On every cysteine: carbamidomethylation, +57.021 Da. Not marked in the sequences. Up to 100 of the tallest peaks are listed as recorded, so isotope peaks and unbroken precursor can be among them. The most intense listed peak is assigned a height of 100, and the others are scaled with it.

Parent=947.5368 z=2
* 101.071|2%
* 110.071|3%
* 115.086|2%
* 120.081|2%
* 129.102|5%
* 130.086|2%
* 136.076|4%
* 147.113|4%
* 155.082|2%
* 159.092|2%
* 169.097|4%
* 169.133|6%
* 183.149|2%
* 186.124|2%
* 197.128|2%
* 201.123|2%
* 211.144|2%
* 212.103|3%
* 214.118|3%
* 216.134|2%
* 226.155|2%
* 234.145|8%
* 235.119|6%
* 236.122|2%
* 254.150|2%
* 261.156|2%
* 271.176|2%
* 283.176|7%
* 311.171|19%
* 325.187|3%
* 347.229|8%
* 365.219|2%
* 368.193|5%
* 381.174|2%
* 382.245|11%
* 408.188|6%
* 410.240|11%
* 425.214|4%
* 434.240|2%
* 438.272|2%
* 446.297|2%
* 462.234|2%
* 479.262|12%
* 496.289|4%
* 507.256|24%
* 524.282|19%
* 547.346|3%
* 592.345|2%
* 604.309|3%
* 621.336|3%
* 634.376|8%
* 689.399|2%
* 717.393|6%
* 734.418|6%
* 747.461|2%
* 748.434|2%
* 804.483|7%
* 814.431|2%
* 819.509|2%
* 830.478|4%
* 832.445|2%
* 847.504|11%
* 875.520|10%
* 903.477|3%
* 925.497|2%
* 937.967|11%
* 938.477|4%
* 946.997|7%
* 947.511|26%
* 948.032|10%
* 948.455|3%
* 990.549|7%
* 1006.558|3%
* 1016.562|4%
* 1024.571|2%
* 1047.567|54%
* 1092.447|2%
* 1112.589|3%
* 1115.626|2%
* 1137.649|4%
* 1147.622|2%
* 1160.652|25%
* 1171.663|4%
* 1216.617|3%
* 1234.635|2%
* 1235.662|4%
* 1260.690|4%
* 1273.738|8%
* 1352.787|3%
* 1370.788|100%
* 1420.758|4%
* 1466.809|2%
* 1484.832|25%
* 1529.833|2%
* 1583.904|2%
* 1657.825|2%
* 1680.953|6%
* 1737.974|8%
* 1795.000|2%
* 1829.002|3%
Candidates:
#1 VGGPVNPLLGDAGLSTVISK, confident
Mods: none; Chemical formula: C84H144N22O27; Calculated mass: 1893.0571 Da; Precursor mass error: +1.0 ppm; Share of listed intensity explained: 73%; Cleavages seen: 19 of 19; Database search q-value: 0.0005
Labelled peaks: 129.102 = a2; 130.086 = y1-NH3; 147.113 = y1; 155.082 = internal GP; 169.133 = internal PV-CO; 183.149 = internal PL-CO; 186.124 = a3; 197.128 = internal PV; 201.123 = internal LS; 211.144 = internal PL; 212.103 = internal NP; 214.118 = b3; 216.134 = y2-H2O; 234.145 = y2; 254.150 = internal GPV; 283.176 = a4; 311.171 = b4; 325.187 = internal NPL; 347.229 = y3; 368.193 = internal GPVN; 382.245 = a5; 410.240 = b5; 438.272 = internal NPLL; 446.297 = y4; 496.289 = a6; 507.256 = b6-NH3; 524.282 = b6; 547.346 = y5; 604.309 = b7-NH3; 621.336 = b7; 634.376 = y6; 717.393 = b8-NH3; 734.418 = b8; 747.461 = y7; 804.483 = y8; 819.509 = a9; 830.478 = b9-NH3; 847.504 = b9; 875.520 = y9; 990.549 = y10; 1047.567 = y11; 1160.652 = y12; 1260.690 = b14; 1273.738 = y13; 1352.787 = y14-H2O; 1370.788 = y14; 1466.809 = y15-H2O; 1484.832 = y15; 1529.833 = b17-H2O; 1583.904 = y16; 1680.953 = y17; 1737.974 = y18; 1795.000 = y19

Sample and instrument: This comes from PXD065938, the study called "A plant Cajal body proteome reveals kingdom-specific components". Sample source (organism): Nicotiana benthamiana. Recorded for this sample: material: leaf nuclear fractions and isolated Cajal bodies; extract: fluorescence-activated sorted nuclei and particles, crosslink reversed; method: label-free, Orbitrap Exploris 480, top20 HCD; pooled peak list. Peptides were produced with trypsin as the protease. Processing: isotope clusters collapsed and converted to charge 1; other peaks left as measured.